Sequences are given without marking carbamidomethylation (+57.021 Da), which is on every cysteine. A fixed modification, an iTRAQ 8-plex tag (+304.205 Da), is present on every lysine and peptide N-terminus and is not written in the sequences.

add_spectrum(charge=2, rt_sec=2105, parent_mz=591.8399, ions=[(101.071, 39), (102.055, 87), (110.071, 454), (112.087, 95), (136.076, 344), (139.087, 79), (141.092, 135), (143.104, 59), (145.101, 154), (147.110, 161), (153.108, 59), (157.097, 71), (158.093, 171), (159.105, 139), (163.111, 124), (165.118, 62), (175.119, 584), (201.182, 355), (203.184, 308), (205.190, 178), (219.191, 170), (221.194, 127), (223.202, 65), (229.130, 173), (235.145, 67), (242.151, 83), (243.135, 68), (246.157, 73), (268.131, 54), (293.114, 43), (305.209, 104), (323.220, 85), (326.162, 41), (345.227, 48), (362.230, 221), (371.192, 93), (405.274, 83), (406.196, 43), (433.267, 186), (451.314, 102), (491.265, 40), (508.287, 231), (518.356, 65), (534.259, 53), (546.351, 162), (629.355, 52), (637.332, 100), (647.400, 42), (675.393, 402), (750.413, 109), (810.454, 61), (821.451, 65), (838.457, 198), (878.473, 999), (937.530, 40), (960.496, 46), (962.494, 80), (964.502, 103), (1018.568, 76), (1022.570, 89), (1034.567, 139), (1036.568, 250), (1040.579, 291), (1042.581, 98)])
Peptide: GALEYVAR (0.99)
Modified residues: only the fixed ones
Theoretical neutral mass: 1181.6711 Da
Matched intensity: 38%
Backbone bonds with an ion: 7 of 7
Observed mass: 1181.665 Da
Peptide ends: one end was not made by the enzyme
Order not shown by the fragments: none
Assignments: immonium E 102.055 | immonium R-NH3 112.087 | immonium Y 136.076 | y1-NH3 158.093 | y1 175.119 | y2-NH3 229.130 | y2 246.157 | y3 345.227 | b1 362.230 | a2 405.274 | LEY internal 406.196 | b2 433.267 | y4-NH3 491.265 | y4 508.287 | a3 518.356 | b3 546.351 | y5 637.332 | a4 647.400 | b4 675.393 | y6 750.413 | y7 821.451 | b5 838.457 | b6 937.530

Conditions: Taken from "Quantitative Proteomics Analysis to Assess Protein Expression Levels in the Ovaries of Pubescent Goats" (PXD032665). The sample was taken from Capra hircus. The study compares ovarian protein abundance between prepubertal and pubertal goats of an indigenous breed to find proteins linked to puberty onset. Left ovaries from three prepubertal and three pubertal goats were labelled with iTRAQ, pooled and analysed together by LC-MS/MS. Recorded for this sample: strain: Anhui white goat; material: ovary; itraq mix: prepubertal and pubertal ovaries. Digestion protease: trypsin. Measurements were performed with Q Exactive HF as the instrument.